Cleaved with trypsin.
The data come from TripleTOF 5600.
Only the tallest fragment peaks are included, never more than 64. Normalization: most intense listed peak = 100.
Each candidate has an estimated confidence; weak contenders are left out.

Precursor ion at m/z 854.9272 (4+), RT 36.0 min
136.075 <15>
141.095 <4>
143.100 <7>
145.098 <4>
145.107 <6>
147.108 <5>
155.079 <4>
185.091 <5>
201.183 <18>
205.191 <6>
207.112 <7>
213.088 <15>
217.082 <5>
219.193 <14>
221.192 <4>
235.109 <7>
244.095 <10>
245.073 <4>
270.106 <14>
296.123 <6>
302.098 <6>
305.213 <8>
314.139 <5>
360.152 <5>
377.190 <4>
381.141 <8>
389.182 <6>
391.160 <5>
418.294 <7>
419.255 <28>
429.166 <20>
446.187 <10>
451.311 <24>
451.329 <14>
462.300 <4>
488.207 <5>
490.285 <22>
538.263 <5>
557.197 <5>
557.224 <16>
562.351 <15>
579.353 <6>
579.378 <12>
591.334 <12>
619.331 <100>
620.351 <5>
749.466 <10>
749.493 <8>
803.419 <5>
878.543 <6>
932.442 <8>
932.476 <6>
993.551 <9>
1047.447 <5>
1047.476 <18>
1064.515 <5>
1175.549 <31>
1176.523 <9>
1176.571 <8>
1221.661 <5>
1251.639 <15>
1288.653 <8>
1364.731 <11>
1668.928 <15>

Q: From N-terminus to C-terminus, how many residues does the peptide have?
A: 25 amino acid residues.

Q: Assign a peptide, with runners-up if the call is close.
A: [+304.2054]-NAEPSEDQIAYEGPDFQDLDEGLQK[+304.2054] [99%]

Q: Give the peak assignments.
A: b3 (619.331), b8 (1175.549), b1 (419.255), y1 (451.311), b2 (490.285), b7 (1047.476), int(PSEDQ) (557.224), imm. Y (136.075), int(PD) (213.088), y2-NH3 (562.351), int(GPD) (270.106), a3 (591.334), y2 (579.378), int(DQ) (244.095), y6 (993.551), y18-H2O 2+ (1176.571), tag ion (305.213), b9 (1288.653), y4 (749.493), int(AY) (235.109), int(AY-CO) (207.112), b6 (932.476), int(DEG) (302.098), int(PS) (185.091), b5 (803.419), int(DFQ) (391.160), y8 (1221.661), int(SE) (217.082), int(PDF) (360.152), a2 (462.300)

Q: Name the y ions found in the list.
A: y1, y2, y4, y6 and y8.

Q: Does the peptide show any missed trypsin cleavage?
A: None present.